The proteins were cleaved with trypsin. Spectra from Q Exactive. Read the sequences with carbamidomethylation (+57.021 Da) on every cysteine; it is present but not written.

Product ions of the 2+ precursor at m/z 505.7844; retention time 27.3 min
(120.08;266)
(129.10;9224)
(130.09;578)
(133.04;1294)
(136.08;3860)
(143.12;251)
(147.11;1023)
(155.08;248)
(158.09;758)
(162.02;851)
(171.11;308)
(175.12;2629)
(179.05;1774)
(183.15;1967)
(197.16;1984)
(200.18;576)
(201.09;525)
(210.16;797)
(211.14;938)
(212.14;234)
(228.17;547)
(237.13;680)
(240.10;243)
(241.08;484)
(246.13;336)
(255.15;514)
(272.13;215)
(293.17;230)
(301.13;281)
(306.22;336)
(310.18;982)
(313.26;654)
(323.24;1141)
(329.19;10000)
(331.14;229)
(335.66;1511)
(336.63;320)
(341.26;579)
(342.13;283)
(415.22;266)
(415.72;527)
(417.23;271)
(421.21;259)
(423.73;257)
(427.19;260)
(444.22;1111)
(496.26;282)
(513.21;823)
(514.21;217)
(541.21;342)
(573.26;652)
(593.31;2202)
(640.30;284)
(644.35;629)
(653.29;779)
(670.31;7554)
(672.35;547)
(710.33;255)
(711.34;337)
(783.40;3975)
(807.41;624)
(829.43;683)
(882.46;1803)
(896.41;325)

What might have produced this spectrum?
KVLPEDGPR 99%

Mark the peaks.
155.08 (int(GP)); 158.09 (y1-NH3); 175.12 (y1); 200.18 (a2); 210.16 (b2-H2O); 211.14 (b2-NH3); 228.17 (b2); 255.15 (y2-NH3); 313.26 (a3); 323.24 (b3-H2O); 329.19 (y3); 335.66 (y6++); 341.26 (b3); 342.13 (int(PED)); 427.19 (y4-NH3); 444.22 (y4); 573.26 (y5); 653.29 (y6-NH3); 670.31 (y6); 783.40 (y7); 882.46 (y8)

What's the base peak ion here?
Peak m/z 329.19 -> y3: the last 3 residues (GPR), charge 1+.

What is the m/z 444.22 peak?
The peak at m/z 444.22 belongs to y4, i.e. the last 4 residues (DGPR), charge 1+.